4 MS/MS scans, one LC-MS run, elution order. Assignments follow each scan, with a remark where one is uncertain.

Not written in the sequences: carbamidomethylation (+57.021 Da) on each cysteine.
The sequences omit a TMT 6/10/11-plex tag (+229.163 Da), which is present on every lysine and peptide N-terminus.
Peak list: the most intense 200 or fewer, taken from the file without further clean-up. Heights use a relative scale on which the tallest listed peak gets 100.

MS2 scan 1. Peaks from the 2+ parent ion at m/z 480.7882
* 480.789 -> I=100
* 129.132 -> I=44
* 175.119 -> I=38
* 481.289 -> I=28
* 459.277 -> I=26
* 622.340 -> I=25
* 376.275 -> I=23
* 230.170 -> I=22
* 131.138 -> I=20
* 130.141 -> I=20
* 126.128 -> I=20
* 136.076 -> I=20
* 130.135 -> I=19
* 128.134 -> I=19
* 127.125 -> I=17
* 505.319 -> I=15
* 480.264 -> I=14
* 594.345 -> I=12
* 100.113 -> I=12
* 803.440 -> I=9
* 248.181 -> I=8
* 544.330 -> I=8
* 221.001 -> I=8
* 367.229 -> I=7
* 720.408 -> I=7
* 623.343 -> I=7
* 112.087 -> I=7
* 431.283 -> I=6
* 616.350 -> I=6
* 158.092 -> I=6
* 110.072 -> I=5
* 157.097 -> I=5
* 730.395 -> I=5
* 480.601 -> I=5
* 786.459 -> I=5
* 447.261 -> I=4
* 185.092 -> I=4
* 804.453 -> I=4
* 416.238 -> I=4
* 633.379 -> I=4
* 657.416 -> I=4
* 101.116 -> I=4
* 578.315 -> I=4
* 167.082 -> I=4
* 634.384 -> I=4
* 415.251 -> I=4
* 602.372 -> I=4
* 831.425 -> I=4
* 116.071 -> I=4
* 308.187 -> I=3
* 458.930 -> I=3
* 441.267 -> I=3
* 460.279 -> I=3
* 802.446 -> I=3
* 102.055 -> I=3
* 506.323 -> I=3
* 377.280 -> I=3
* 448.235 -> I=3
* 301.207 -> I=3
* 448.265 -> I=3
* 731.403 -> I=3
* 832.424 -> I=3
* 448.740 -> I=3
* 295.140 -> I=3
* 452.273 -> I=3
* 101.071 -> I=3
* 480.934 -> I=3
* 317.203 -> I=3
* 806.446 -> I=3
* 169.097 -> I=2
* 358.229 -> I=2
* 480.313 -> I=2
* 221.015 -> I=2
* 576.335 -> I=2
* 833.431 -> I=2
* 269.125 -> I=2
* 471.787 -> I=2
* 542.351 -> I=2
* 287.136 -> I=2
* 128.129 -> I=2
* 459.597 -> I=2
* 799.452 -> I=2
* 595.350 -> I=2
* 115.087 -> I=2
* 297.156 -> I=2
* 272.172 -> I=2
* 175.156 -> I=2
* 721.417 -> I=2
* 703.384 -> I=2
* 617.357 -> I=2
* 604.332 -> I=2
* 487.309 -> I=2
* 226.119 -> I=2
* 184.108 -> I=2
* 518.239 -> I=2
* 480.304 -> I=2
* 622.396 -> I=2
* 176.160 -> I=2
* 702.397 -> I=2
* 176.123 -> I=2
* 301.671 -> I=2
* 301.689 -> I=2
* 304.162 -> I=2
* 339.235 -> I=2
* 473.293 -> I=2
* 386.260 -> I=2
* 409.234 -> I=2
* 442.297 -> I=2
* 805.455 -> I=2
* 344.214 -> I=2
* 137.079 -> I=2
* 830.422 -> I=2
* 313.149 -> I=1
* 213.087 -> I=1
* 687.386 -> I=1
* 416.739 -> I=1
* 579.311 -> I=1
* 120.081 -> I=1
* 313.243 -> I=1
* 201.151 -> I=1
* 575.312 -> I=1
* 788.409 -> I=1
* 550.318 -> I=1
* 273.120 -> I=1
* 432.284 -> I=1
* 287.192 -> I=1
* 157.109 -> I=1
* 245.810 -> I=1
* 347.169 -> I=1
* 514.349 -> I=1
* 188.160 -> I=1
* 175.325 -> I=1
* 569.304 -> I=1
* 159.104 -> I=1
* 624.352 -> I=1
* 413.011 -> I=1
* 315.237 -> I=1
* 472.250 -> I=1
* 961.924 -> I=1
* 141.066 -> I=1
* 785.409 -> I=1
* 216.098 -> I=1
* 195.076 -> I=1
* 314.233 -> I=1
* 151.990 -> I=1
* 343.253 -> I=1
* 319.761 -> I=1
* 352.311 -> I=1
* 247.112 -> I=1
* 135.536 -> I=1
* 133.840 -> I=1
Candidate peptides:
1) GVSAIER [favoured, 70%]
Labelled peaks: [(102.055, "imm E"), (112.087, "imm R-NH3"), (126.128, "tag reporter"), (127.125, "tag reporter"), (128.129, "tag reporter"), (128.134, "tag reporter"), (129.132, "tag reporter"), (130.135, "tag reporter"), (130.141, "tag reporter"), (131.138, "tag reporter"), (157.109, "y1-H2O"), (158.092, "y1-NH3"), (175.119, "y1"), (176.123, "y1 M+1"), (230.170, "intact tag"), (287.136, "y2-NH3"), (287.192, "b1"), (304.162, "y2"), (386.260, "b2"), (471.787, "p-H2O 2+"), (473.293, "b3"), (480.789, "p 2+"), (481.289, "p 2+ M+1"), (544.330, "b4"), (575.312, "y5"), (657.416, "b5"), (786.459, "b6")]

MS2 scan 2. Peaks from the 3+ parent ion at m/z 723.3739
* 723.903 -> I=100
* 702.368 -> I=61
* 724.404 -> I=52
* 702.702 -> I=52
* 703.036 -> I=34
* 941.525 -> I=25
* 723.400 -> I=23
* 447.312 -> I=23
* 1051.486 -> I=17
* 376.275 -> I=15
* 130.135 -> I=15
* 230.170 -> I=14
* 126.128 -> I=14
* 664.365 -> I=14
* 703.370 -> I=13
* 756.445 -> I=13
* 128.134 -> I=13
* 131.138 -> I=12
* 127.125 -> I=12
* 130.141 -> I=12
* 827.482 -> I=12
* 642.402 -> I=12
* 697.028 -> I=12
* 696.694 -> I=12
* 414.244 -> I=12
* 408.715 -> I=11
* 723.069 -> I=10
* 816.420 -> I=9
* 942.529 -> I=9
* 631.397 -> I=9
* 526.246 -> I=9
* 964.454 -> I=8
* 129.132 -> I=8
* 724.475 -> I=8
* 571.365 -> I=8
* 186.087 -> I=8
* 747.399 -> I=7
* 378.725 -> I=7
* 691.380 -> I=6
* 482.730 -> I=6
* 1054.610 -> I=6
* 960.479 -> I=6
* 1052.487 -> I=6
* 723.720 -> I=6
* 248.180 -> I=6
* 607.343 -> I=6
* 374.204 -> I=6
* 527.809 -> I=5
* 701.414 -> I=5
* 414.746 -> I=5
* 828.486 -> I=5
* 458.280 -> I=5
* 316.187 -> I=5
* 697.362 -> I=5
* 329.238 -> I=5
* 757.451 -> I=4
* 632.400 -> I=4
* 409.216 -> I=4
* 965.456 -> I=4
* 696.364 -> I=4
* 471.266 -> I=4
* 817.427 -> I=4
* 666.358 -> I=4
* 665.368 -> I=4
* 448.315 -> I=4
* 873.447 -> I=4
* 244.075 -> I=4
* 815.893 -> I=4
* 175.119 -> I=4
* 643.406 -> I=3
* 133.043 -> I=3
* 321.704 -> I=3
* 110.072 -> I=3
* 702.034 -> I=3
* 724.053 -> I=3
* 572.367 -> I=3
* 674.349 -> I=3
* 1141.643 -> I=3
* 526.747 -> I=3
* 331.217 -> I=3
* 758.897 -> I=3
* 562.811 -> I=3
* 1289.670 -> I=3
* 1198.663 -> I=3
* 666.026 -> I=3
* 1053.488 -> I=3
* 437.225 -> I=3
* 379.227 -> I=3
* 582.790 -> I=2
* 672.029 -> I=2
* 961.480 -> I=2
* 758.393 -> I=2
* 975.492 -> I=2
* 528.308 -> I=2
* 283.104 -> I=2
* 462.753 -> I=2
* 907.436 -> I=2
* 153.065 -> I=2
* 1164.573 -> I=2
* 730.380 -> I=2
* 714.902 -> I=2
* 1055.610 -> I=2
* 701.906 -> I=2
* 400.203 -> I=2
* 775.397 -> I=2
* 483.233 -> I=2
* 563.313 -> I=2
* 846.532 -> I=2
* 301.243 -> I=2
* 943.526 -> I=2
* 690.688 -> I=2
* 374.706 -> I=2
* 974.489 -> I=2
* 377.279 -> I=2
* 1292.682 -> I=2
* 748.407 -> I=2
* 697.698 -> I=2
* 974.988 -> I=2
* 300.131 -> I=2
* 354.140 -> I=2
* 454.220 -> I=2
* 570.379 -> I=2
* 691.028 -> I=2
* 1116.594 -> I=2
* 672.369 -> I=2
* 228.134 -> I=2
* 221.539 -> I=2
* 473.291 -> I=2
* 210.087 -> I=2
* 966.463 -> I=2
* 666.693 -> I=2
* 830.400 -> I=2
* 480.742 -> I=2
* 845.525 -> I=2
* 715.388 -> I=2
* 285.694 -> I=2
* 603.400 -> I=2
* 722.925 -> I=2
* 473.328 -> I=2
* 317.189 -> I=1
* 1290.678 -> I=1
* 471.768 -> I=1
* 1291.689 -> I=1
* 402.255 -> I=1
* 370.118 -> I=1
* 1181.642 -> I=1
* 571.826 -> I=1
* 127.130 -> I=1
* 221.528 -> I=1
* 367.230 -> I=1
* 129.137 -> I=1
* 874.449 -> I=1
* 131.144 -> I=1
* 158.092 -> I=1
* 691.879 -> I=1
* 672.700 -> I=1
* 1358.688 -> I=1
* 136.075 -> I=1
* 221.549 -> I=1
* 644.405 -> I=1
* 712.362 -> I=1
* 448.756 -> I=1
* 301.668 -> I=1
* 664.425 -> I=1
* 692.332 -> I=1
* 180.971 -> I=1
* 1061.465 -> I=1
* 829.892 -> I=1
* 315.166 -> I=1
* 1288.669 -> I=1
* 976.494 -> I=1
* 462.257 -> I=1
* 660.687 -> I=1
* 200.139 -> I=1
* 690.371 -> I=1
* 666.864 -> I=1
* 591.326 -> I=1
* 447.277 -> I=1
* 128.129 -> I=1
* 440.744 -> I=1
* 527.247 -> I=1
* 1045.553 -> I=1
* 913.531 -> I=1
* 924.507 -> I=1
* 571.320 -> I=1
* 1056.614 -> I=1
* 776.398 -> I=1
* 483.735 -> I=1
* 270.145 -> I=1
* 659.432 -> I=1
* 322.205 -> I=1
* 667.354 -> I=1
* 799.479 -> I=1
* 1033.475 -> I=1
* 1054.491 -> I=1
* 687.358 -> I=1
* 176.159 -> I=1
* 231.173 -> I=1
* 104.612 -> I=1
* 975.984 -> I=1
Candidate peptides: unknown

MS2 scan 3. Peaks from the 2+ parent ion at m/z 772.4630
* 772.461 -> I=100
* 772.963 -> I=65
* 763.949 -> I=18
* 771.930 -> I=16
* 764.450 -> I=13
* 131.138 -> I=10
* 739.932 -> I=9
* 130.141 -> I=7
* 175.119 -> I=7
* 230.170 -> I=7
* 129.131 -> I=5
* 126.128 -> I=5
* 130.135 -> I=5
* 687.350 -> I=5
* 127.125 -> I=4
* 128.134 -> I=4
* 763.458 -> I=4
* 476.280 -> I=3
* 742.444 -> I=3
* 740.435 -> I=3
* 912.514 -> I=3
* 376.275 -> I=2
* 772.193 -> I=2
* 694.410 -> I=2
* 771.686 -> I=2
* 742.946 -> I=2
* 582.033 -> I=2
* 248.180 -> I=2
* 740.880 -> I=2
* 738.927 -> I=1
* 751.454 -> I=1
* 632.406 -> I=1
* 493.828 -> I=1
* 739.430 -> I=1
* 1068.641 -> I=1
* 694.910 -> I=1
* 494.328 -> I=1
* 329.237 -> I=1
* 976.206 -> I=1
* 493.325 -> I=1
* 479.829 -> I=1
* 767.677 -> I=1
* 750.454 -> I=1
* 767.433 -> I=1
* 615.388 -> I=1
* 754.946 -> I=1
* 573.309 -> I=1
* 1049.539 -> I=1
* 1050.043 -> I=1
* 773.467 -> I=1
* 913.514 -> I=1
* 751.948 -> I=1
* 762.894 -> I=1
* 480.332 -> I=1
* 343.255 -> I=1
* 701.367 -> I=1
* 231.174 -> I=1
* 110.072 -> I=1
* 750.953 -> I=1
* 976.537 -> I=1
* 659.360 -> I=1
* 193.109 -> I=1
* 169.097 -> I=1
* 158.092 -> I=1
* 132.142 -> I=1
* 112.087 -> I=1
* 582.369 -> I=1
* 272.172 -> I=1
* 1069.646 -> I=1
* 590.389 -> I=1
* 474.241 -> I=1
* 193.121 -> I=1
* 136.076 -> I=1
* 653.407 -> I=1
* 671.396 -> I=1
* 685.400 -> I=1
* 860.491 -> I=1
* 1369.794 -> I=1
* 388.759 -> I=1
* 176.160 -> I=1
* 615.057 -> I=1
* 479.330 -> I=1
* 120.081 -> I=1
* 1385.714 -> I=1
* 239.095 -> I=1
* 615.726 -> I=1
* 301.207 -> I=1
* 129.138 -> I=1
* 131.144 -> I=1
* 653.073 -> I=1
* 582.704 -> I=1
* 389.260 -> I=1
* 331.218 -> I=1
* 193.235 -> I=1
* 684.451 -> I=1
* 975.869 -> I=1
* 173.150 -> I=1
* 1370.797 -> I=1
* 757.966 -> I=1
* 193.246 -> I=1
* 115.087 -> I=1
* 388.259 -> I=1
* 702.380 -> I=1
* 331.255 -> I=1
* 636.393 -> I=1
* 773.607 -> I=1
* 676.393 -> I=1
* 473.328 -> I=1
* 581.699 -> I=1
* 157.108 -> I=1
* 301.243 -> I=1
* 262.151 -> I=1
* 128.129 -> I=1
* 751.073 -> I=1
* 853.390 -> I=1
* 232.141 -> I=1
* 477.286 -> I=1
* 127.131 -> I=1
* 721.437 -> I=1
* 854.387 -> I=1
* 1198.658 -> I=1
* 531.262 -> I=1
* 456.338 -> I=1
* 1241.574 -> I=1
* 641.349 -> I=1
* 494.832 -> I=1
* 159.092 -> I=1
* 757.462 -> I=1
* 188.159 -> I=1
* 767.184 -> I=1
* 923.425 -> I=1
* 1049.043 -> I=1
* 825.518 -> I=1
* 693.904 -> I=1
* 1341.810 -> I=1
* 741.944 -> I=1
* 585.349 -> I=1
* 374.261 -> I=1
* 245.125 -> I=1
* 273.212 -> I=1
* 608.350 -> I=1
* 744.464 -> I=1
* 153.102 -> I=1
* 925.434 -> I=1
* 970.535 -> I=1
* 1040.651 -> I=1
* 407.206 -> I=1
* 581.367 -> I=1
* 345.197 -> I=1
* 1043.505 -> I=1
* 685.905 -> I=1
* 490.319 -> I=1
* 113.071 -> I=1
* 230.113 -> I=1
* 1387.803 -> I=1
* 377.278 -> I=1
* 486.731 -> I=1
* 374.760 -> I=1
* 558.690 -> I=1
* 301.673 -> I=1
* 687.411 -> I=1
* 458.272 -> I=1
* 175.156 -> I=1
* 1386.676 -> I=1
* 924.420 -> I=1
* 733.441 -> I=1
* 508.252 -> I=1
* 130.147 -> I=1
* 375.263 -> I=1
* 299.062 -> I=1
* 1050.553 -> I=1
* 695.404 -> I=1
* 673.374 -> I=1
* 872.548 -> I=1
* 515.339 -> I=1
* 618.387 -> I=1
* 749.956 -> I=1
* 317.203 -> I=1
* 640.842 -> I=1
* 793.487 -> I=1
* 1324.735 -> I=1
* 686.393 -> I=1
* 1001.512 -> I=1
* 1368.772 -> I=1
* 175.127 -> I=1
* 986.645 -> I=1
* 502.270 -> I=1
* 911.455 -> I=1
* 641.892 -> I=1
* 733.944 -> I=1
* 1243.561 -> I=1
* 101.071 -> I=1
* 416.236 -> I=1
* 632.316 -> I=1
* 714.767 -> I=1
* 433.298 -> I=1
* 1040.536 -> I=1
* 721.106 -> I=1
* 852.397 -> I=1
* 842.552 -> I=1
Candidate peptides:
1) VFRPLPETLSR [favoured, 75%]
Labelled peaks: [(112.087, "imm R-NH3"), (120.081, "imm F"), (126.128, "tag reporter"), (127.125, "tag reporter"), (127.131, "tag reporter"), (128.129, "tag reporter"), (128.134, "tag reporter"), (129.131, "tag reporter"), (129.138, "tag reporter"), (130.135, "tag reporter"), (130.141, "tag reporter"), (130.147, "tag reporter"), (131.138, "tag reporter"), (131.144, "tag reporter"), (132.142, "tag reporter M+1"), (157.108, "y1-H2O"), (158.092, "y1-NH3"), (175.119, "y1"), (230.170, "intact tag"), (231.174, "intact tag M+1"), (245.125, "y2-NH3"), (262.151, "y2"), (301.243, "a1"), (329.237, "b1"), (458.272, "y4-H2O"), (476.280, "y4"), (477.286, "y4 M+1"), (585.349, "b8 2+"), (608.350, "y10 2+"), (615.388, "b3-NH3"), (632.406, "b3"), (641.892, "b9 2+"), (676.393, "b10-H2O 2+"), (685.400, "b10 2+"), (685.905, "b10 2+ M+1"), (702.380, "y6"), (763.458, "p-H2O 2+"), (763.949, "p-NH3 2+"), (764.450, "p-NH3 2+ M+1"), (772.461, "p 2+"), (772.963, "p 2+ M+1"), (773.467, "p 2+ M+2"), (825.518, "b5-NH3"), (842.552, "b5"), (912.514, "y8"), (913.514, "y8 M+1"), (1040.651, "a7"), (1068.641, "b7"), (1069.646, "b7 M+1"), (1198.658, "y10-NH3"), (1341.810, "a10"), (1369.794, "b10"), (1370.797, "b10 M+1")]

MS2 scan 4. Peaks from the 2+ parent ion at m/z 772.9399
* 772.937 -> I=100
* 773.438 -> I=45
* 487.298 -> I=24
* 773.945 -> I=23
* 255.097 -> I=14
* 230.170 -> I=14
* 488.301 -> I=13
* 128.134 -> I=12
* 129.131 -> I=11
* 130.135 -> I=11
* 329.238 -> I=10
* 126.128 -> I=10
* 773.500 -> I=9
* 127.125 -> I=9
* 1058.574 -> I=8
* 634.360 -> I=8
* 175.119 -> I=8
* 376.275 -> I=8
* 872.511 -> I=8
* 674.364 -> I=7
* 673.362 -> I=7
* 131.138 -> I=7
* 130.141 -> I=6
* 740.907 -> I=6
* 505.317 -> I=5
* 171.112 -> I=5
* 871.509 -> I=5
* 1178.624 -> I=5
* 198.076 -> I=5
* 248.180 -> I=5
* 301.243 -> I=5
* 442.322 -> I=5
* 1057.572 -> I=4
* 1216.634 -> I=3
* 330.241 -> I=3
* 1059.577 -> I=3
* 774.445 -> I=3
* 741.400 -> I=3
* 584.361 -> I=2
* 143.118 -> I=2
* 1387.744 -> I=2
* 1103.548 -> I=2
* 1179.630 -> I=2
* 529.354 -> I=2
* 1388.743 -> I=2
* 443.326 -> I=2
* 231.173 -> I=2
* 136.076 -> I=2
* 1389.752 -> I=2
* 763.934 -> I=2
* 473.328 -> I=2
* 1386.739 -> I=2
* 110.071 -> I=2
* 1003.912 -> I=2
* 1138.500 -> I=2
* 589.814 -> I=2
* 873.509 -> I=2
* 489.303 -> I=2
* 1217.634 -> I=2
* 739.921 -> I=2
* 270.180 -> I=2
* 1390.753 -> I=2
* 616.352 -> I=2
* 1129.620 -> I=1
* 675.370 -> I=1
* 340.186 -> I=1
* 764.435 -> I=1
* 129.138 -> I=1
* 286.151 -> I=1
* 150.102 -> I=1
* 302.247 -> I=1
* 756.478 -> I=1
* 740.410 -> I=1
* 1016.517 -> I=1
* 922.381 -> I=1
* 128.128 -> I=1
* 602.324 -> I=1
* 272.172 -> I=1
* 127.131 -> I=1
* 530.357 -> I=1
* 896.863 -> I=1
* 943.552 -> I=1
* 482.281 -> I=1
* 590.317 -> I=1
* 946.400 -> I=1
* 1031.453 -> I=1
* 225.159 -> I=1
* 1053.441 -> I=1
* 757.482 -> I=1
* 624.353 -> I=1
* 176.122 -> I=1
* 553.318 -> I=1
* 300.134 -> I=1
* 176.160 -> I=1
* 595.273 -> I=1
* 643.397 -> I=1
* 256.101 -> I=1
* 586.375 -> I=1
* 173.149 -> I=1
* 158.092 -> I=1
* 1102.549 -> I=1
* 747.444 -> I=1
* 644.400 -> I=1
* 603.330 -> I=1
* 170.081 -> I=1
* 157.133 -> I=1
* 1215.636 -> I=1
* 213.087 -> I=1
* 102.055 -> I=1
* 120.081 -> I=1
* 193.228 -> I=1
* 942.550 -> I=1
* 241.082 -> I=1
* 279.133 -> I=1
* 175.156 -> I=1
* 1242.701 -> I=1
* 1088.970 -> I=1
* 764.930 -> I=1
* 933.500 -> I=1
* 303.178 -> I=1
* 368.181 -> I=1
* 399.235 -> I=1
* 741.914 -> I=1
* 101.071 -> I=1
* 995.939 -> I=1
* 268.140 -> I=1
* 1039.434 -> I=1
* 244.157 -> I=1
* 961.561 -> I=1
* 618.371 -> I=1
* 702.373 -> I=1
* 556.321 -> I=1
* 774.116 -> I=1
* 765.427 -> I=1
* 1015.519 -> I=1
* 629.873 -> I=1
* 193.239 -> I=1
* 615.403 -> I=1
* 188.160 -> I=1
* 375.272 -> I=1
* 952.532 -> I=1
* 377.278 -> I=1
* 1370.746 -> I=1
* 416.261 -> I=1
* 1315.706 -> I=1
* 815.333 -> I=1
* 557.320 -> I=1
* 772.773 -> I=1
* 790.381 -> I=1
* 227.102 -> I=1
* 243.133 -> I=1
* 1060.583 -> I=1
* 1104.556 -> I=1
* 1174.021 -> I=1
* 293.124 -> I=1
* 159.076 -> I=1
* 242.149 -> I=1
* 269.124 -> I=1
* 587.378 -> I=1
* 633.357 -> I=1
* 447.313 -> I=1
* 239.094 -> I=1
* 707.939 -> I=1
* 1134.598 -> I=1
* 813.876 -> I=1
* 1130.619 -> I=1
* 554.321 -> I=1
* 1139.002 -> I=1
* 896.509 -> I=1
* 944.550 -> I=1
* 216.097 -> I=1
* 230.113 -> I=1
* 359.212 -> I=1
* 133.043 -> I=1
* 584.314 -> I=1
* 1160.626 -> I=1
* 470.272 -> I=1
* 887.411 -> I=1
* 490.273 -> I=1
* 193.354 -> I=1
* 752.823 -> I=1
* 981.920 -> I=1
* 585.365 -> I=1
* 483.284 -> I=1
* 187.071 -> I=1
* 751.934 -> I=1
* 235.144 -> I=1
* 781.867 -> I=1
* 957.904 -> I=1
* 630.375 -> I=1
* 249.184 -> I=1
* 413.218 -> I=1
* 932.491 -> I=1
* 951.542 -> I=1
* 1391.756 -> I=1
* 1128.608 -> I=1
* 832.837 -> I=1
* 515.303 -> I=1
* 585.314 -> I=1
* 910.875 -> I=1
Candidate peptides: no peptide assigned

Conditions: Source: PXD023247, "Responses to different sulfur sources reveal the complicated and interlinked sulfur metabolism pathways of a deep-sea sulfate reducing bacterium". Biological source: Oceanidesulfovibrio marinus. Conditions of this sample: run type: fraction series; strain: CS1; material: cells. Proteolysis: trypsin. Instrument and fragmentation method: Q Exactive Plus, HCD.